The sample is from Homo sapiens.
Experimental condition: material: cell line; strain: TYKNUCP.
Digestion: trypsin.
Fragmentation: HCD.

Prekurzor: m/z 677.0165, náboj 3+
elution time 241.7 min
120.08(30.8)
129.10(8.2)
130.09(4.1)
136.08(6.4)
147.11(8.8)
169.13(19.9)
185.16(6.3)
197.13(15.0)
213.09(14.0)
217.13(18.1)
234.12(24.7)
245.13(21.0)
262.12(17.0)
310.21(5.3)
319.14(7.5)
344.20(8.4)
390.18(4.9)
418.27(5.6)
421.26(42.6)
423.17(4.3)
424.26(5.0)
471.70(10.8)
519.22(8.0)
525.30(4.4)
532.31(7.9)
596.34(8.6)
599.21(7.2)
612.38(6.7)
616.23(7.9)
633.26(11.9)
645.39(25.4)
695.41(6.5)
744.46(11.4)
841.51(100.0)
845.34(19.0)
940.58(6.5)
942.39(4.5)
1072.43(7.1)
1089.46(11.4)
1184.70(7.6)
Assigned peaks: {"120.08": "imm. F", "129.10": "y1-H2O", "130.09": "y1-NH3", "147.11": "y1", "169.13": "internal VP-CO", "197.13": "internal VP", "213.09": "internal PD", "217.13": "internal PF-CO", "234.12": "a2", "245.13": "internal PF", "262.12": "b2", "310.21": "internal PVL", "319.14": "b3", "344.20": "internal PFV", "390.18": "b4", "418.27": "y4", "421.26": "y8^2", "424.26": "internal PVLN", "519.22": "b5", "525.30": "internal PVLNT", "532.31": "y5", "596.34": "internal PVLNTA", "616.23": "b6-NH3", "633.26": "b6", "645.39": "y6", "744.46": "y7", "841.51": "y8", "845.34": "b8", "940.58": "y9", "942.39": "b9", "1072.43": "b10-NH3", "1089.46": "b10", "1184.70": "y11"}
Call: NFGAENPDPFVPVLNTAVK (99%)
Mods: none
Elemental formula: C93H141N23O28
Calculated mass: 2028.0316 Da
Precursor mass error: -2.0 ppm
Explained intensity: 91%
Bonds covered: 14 of 18
Taxon: Homo sapiens
Neutral mass: 2028.028 Da
Order taken from the database: N1-F2, P7-D8, T16-V18